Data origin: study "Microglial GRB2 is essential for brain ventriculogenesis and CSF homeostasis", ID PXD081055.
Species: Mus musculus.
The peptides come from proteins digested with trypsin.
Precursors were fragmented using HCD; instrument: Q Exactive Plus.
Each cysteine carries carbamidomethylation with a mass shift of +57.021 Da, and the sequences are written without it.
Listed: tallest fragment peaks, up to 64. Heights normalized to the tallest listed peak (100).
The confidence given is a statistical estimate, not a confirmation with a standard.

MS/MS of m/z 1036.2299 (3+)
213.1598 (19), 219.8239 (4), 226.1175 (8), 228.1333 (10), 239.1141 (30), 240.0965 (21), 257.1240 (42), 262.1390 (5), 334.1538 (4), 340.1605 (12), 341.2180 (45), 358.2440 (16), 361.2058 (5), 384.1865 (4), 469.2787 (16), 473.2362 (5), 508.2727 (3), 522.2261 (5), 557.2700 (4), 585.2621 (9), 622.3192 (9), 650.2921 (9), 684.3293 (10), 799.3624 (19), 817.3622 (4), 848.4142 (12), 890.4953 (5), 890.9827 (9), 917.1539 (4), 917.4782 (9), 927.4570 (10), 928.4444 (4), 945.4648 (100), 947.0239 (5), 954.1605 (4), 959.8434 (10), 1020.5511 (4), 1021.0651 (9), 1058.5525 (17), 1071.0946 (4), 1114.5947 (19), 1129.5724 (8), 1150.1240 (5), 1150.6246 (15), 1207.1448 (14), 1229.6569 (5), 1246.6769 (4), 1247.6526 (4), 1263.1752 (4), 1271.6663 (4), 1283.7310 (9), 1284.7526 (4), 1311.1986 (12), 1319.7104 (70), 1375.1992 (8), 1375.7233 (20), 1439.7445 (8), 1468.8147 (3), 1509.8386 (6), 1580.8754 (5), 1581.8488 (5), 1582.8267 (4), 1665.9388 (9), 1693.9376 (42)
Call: LVQQPQNASTFINRPALGILPPENFVDK
Confidence in the match: 99%
Not ruled out: none found
Intensity explained: 61% | Protein match: 4-aminobutyrate aminotransferase, mitochondrial (Abat, P61922) | Position in protein: 115-142 | Protein's organism: Mus musculus | Order not fixed by the main ion series: L1-V2, P5-Q6, P15-I19, P22-E23, D27-K28
Assigned peaks: b2 at 213.1598, internal QP at 226.1175, internal VQ at 228.1333, internal QQ at 257.1240, y2 at 262.1390, internal PQN at 340.1605, b3 at 341.2180, y3 at 361.2058, b4 at 469.2787, y8^2+ at 473.2362, y4 at 508.2727, internal PPENF at 585.2621, y5 at 622.3192, y7 at 848.4142, y16^2+ at 890.4953, y8-H2O at 927.4570, y8-NH3 at 928.4444, y8 at 945.4648, y17^2+ at 947.0239, y18^2+ at 1020.5511, y9 at 1058.5525, y19^2+ at 1071.0946, y20^2+ at 1114.5947, y21^2+ at 1150.1240, y22^2+ at 1207.1448, y24-NH3^2+ at 1311.1986, y24^2+ at 1319.7104, y25-NH3^2+ at 1375.1992, y14 at 1509.8386, y15 at 1665.9388